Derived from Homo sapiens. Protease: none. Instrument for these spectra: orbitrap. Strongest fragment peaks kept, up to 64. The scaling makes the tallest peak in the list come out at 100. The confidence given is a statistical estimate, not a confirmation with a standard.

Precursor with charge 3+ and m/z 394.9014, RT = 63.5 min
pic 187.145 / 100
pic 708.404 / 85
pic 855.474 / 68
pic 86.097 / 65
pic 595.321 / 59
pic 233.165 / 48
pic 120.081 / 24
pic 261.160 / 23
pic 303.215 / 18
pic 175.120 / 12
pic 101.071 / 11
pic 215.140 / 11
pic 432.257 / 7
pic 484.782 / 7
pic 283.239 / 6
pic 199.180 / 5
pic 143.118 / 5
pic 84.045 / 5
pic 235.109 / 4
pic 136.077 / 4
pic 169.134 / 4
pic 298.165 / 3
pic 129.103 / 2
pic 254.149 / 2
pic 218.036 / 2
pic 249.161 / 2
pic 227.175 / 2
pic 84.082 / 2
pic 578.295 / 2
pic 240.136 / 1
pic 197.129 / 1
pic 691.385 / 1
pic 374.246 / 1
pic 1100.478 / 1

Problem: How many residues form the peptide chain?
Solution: Number of residues: 9.

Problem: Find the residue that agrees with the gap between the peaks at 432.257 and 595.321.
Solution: The spacing comes out at 163.064. That corresponds to tyrosine (Y), residue mass 163.063.

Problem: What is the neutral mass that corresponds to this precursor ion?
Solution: 1181.682 Da, from (m/z − 1.00728) × 3.

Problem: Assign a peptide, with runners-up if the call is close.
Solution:
1) TIIFIYEKR, probability 0.99

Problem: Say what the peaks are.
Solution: {"imm(E-H2O)": 84.045, "imm(K-NH3)": 84.082, "imm(L/I)": 86.097, "imm(F)": 120.081, "imm(Y)": 136.077, "y1": 175.120, "a2": 187.145, "b2-H2O": 197.129, "int(II-CO)": 199.180, "b2": 215.140, "int(II)": 227.175, "int(IF-CO)": 233.165, "int(IF)": 261.160, "y4 2+": 298.165, "y2": 303.215, "int(IIF)": 374.246, "y3": 432.257, "y7 2+": 484.782, "y4-NH3": 578.295, "y4": 595.321, "y5-NH3": 691.385, "y5": 708.404, "y6": 855.474}

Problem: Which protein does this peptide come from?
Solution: Basigin (BSG, P35613), residues 340 to 348.

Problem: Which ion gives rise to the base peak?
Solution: The m/z 187.145 peak is a2, meaning the first 2 residues (TI), charge 1+, minus CO.

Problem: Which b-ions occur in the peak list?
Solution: b2.